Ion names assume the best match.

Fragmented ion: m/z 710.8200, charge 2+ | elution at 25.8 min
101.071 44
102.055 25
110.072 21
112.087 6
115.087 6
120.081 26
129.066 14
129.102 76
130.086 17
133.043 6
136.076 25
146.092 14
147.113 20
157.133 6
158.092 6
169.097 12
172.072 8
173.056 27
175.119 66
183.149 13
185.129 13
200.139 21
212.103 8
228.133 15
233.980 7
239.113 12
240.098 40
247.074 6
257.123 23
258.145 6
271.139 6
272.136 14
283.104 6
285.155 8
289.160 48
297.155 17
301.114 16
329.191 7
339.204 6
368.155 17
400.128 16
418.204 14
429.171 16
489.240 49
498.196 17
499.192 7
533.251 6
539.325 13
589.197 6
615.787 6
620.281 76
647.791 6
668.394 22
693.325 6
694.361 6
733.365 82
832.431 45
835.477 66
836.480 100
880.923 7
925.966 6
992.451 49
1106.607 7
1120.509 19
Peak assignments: 733.37 is y6 | 620.28 is y5 | 175.12 is y1 | 489.24 is y4 | 992.45 is y8 | 289.16 is y2 | 832.43 is y7 | 101.07 is imm Q | 173.06 is b1 | 102.06 is imm E | 1120.51 is y9 | 301.11 is b2 | 429.17 is b3 | 418.20 is y3 | 272.14 is y2-NH3 | 589.20 is b4 | 615.79 is y10-H2O++ | 133.04 is imm C(cam) | 112.09 is imm R-NH3 | 158.09 is y1-NH3 | 283.10 is b2-H2O
ID: [Carbamyl]-EQQC[Carbamidomethyl]VIMAENR 99%
PTMs: carbamylation on the N-terminus and carbamidomethylation on C4; Elemental formula: C55H93N19O21S2; Monoisotopic mass: 1419.6235 Da; Bond coverage: 10 of 10

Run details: Species: Homo sapiens. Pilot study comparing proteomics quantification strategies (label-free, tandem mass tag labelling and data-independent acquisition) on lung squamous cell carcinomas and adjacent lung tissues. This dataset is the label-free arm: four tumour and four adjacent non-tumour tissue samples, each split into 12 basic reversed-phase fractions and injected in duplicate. Experimental condition: material: lung tissue; clinical group: adjacent non-tumor lung; method: label-free LC-MS/MS, Q Exactive, basic reversed-phase fractionation; fraction: bRPLC fraction 11. Protease: trypsin. MS2 fragmentation method: HCD.